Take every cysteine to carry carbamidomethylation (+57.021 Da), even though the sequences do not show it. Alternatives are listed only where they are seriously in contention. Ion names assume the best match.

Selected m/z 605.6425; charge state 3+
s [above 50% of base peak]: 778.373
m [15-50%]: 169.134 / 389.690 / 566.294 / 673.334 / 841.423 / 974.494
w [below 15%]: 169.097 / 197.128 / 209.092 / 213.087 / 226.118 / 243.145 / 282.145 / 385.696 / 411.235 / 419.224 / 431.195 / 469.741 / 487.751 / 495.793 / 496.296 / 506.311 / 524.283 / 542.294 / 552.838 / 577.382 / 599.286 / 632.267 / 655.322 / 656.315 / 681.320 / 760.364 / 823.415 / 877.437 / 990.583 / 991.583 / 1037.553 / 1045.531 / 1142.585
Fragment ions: 419.22 -> y5+ | 566.29 -> y6+ | 681.32 -> y7+ | 778.37 -> y8+ | 389.69 -> y8++ | 877.44 -> y9+ | 974.49 -> y10+ | 487.75 -> y10++ | 1045.53 -> y11+ | 1142.59 -> y12+ | 243.15 -> b2+ | 542.29 -> b5+ | 673.33 -> b6+ | 385.70 -> b7++ | 841.42 -> b8+ | 469.74 -> b9++ | 1037.55 -> b10+ | 760.36 -> y8-H2O+ | 226.12 -> b2-NH3+ | 524.28 -> b5-H2O+ | 655.32 -> b6-H2O+ | 823.42 -> b8-H2O+ | 169.10 -> int(PA) | 169.13 -> int(PV-CO) | 197.13 -> int(PV) | 213.09 -> int(PD) | 431.20 -> int(PTTM) | 599.29 -> int(PTTMPA)
Interpretation: NKPTTMPAPVPDFGGGTK
Match probability: 99%
Not ruled out: -
PTMs: none; Mass error: +1.3 ppm; Explained intensity: 89%

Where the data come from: Experimental condition: organism: Botrytis cinerea; strain: B05.10; material: mycelium; genotype: wild type; medium: YEPD; extract: anti-lactyllysine enriched tryptic peptides. For digestion, trypsin was used. Spectra were acquired by HCD fragmentation; the instrument was Q Exactive HF.